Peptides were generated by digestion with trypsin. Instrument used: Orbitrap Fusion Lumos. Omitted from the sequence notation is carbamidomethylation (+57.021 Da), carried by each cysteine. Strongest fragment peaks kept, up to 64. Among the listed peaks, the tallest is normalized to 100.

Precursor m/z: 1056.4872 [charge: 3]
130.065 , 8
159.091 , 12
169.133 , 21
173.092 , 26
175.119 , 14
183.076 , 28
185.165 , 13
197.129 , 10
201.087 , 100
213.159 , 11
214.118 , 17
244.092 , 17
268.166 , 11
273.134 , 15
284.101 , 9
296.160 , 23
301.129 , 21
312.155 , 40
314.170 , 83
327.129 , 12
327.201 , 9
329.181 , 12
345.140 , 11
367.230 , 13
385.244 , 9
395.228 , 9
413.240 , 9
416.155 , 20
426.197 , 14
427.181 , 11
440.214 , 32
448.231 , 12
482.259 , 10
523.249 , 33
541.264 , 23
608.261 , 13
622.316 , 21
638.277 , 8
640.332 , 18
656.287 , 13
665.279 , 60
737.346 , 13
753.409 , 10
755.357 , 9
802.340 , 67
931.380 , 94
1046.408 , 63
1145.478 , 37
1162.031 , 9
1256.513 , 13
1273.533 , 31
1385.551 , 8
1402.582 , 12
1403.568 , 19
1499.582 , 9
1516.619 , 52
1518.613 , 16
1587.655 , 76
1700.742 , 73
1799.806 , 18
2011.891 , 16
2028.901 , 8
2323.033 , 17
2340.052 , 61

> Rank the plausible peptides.
1. EALVNWDPVDQTVLANEQVDEHGCSWR (0.99)

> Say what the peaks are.
* 175.119 = y1
* 448.231 = y3
* 608.261 = y4
* 665.279 = y5
* 802.340 = y6
* 931.380 = y7
* 1046.408 = y8
* 1145.478 = y9
* 1273.533 = y10
* 1402.582 = y11
* 1516.619 = y12
* 1587.655 = y13
* 1700.742 = y14
* 1799.806 = y15
* 2028.901 = y17
* 2340.052 = y20
* 201.087 = b2
* 314.170 = b3
* 413.240 = b4
* 1256.513 = y10-NH3
* 1385.551 = y11-NH3
* 1499.582 = y12-NH3
* 2011.891 = y17-NH3
* 2323.033 = y20-NH3
* 1162.031 = y20-NH3++
* 183.076 = b2-H2O
* 296.160 = b3-H2O
* 395.228 = b4-H2O
* 173.092 = a2
* 385.244 = a4
* 169.133 = int. PV-CO
* 185.165 = int. LV-CO
* 197.129 = int. PV
* 213.159 = int. LV
* 214.118 = int. VN
* 244.092 = int. DQ
* 273.134 = int. NW-CO
* 301.129 = int. NW
* 312.155 = int. DPV
* 327.129 = int. DQT-H2O
* 327.201 = int. LVN
* 329.181 = int. QTV
* 345.140 = int. DQT
* 416.155 = int. NWD
* 427.181 = int. DPVD
* 440.214 = int. PVDQ
* 541.264 = int. PVDQT
* 640.332 = int. PVDQTV
* 159.091 = immonium W

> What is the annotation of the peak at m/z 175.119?
At m/z 175.119 the ion is y1, which denotes the last residue (R), charge 1+.